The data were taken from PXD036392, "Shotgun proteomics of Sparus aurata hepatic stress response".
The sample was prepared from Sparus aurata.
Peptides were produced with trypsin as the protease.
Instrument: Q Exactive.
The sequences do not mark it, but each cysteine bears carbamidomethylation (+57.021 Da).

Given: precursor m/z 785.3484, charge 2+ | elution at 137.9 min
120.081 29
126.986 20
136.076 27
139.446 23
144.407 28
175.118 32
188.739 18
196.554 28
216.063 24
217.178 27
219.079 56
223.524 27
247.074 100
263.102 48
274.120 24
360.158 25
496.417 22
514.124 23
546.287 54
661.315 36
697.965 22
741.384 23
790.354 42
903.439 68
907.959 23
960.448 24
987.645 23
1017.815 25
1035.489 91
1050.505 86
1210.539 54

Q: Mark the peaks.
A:
175.12: y_1+
546.29: y_4+
661.32: y_5+
790.35: y_6+
903.44: y_7+
1050.51: y_8+
1210.54: y_9+
247.07: b_2+
360.16: b_3+
219.08: a_2+
274.12: int(LC)
120.08: imm(F)

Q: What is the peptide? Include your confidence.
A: DMLCFIEDEEIR (0.99)

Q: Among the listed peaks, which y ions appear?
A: y1, y4, y5, y6, y7, y8 and y9.